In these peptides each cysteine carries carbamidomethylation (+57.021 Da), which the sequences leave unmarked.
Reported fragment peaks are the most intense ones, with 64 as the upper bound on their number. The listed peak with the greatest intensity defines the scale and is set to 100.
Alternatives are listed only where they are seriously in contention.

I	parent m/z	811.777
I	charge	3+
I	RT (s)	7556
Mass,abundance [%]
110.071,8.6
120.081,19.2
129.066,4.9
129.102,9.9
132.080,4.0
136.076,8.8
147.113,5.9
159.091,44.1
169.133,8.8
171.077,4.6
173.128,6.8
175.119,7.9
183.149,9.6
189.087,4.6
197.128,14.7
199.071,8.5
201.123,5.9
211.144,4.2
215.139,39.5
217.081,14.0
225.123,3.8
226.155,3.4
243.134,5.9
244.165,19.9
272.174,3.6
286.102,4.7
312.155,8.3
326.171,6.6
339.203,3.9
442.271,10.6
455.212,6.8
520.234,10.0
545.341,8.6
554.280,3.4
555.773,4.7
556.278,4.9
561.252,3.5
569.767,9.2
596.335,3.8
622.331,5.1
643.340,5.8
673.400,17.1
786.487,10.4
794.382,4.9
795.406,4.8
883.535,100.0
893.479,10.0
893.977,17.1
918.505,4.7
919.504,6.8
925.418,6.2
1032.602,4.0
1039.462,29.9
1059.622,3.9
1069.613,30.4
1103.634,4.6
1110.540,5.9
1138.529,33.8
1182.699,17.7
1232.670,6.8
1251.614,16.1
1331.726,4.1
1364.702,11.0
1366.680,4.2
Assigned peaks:
ion	m/z
y1+ +R	175.119
y5+	545.341
y6+ +Q	673.400
y7+ +I	786.487
y8+ +P	883.535
y8++	442.271
y9+ +W	1069.613
y10+ +L	1182.699
b2+ +SL	201.123
b6+	622.331
b8+ +GD	794.382
b9+ +M	925.418
b10+ +N	1039.462
b10++	520.234
b11+ +V	1138.529
b11++	569.767
b12+ +I	1251.614
b13+ +L	1364.702
b3-NH3+	312.155
b11-NH3++	561.252
a2+	173.128
a11+	1110.540
internal PI-CO	183.149
internal PI	211.144
internal PIQ	339.203
imm(H)	110.071
imm(W)	159.091
Sequence: SLQGVHGDMNVILWPIQSGILR (very strong)
Modified residues: none
Matched intensity: 59%
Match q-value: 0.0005
Protein's organism: Mus musculus
Cleavage: one end was not made by the enzyme
Order not shown by the fragments: S1-L2, Q3-H6, G7-D8, S18-L21

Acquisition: The origin of the sample is Mus musculus. The digestion used trypsin. How were the spectra acquired? On Orbitrap Exploris 480, using HCD.